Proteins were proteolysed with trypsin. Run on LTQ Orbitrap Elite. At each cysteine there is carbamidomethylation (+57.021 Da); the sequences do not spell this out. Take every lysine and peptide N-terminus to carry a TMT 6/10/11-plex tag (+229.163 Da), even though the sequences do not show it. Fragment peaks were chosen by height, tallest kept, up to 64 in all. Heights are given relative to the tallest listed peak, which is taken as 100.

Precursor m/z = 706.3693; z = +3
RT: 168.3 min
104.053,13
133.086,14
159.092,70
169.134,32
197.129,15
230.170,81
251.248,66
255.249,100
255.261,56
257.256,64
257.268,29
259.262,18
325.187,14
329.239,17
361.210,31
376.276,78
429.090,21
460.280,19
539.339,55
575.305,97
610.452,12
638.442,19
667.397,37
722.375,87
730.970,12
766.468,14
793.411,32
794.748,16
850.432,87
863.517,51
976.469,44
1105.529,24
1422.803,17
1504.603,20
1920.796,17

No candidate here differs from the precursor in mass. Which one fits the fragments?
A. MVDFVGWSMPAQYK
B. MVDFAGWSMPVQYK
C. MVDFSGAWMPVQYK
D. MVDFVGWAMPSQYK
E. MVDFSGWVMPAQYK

Selected: B, MVDFAGWSMPVQYK. b and y ions matched: 7 for A, 11 for B, 9 for C, 7 for D and 7 for E.

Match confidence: 99%
Assignments: y1 (376.276), y2 (539.339), y3 (667.397), y4 (766.468), y5 (863.517), b1 (361.210), b2 (460.280), b3 (575.305), b4 (722.375), b5 (793.411), b6 (850.432), b8-18 (1105.529), PV-28 internal (169.134), PV internal (197.129), PVQ internal (325.187), Imm-M (104.053), Imm-W (159.092), intact tag (230.170)